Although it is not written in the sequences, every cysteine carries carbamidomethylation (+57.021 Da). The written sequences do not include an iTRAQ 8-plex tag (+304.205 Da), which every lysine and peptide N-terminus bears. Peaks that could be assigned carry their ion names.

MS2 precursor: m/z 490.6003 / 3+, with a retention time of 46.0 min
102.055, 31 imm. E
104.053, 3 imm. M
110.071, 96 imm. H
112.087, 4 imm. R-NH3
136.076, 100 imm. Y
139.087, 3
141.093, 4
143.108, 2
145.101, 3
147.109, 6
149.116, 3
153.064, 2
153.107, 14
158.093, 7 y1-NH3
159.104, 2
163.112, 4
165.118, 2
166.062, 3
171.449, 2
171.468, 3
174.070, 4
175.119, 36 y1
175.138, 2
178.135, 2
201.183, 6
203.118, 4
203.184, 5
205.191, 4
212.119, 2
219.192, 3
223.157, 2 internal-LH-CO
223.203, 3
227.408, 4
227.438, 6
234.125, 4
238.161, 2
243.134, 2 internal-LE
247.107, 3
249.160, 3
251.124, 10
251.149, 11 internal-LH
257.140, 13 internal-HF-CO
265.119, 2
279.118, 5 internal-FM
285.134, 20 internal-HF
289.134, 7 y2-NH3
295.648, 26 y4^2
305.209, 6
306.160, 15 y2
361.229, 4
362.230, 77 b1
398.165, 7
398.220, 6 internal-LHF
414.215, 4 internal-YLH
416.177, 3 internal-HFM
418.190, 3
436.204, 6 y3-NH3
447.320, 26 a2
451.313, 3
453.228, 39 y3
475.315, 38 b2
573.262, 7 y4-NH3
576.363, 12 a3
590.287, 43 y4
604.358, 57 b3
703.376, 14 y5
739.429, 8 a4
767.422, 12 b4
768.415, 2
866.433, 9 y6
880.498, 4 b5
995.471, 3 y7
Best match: GLEYLHFMR (confident)
Mods: only the fixed ones; Mass error: -0.9 ppm; Matched intensity: 83%; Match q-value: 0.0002; Precursor neutral mass: 1468.779 Da; Order taken from the database: none

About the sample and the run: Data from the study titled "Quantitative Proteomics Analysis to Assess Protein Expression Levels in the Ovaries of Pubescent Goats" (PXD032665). Species of origin: Capra hircus. Recorded for this sample: strain: Anhui white goat; material: ovary; itraq mix: prepubertal and pubertal ovaries. Digest: trypsin. Instrument | Q Exactive HF.